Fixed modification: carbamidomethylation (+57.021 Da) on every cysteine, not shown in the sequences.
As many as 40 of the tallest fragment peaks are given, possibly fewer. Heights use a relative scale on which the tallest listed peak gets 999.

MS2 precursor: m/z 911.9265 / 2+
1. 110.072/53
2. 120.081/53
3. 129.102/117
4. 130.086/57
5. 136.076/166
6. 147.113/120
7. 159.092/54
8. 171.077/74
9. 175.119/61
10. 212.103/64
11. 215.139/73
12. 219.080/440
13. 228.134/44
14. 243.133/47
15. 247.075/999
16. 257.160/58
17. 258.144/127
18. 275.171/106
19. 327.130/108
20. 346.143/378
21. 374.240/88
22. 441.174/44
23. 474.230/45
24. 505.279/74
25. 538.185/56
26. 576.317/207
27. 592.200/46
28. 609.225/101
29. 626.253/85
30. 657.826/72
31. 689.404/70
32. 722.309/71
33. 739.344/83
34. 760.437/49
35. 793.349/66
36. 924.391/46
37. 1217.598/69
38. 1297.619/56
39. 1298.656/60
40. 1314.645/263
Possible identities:
* DMVYPNDNNAIAMVQK (near certain, 99%)
Modifications: none
Chemical formula: C77H123N21O26S2
Calculated mass: 1821.8390 Da
Matched intensity: 80%
Bonds covered: 11 of 15
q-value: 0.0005
Precursor neutral mass: 1821.838 Da
Residues the ladder does not order: D1-M2, N6-N9
Ions assigned: 147.11 y1, 275.17 y2, 374.24 y3, 505.28 y4, 576.32 y5, 689.40 y6, 760.44 y7, 1217.60 y11, 1314.65 y12, 657.83 y12++, 247.08 b2, 346.14 b3, 129.10 y1-H2O, 130.09 y1-NH3, 257.16 y2-H2O, 258.14 y2-NH3, 1297.62 y12-NH3, 219.08 a2, 212.10 int PN, 228.13 int VQ, 327.13 int PND, 441.17 int PNDN, 626.25 int PNDNNA, 136.08 imm Y

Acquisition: The study covers Spodoptera frugiperda and Trichoplusia ni. Sample details: strain: Sf21; material: cells; extract: tryptic peptides, high pH reversed-phase prefractionated; method: MaxQuant Andromeda peak list, HCD FTMS. The protein sample was treated with trypsin for digestion. Where isotope peaks gave a fragment's charge, it was converted to its singly charged m/z.